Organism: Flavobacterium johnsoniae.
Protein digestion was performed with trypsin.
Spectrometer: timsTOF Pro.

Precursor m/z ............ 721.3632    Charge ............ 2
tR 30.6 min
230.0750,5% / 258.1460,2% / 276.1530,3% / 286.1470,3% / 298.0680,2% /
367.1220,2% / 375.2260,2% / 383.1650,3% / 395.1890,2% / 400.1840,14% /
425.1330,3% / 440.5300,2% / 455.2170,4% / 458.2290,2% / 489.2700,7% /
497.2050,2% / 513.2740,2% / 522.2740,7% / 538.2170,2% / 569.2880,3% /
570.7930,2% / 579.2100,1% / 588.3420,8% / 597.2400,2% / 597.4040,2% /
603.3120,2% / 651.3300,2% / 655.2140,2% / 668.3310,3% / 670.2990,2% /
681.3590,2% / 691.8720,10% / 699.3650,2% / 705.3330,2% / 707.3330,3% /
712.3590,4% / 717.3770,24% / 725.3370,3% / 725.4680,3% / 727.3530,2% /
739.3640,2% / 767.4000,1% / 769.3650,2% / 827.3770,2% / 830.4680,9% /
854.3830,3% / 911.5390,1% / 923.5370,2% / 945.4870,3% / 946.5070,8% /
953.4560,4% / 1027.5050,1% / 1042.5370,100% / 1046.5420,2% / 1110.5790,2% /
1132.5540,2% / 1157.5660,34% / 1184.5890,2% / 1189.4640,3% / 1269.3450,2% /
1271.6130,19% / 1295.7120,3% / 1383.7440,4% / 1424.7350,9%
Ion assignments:
* 276.1530 = y(2)
* 375.2260 = y(3)
* 489.2700 = y(4)
* 588.3420 = y(5)
* 717.3770 = y(6)
* 830.4680 = y(7)
* 945.4870 = y(8)
* 1042.5370 = y(9)
* 1157.5660 = y(10)
* 1271.6130 = y(11)
* 400.1840 = b(4)
* 725.3370 = b(7)
* 854.3830 = b(8)
* 953.4560 = b(9)
* 258.1460 = y(2)-H2O
* 699.3650 = y(6)-H2O
* 707.3330 = b(7)-H2O
* 712.3590 = parent-H2O²⁺
* 230.0750 = int(ND)
Top hit: GINDPDIEVNVEK [firm]
Modified residues: none; Formula: C61H100N16O24; Theoretical neutral mass: 1440.7096 Da; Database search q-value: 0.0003; Precursor neutral mass: 1440.712 Da; Specificity: one end was not made by the enzyme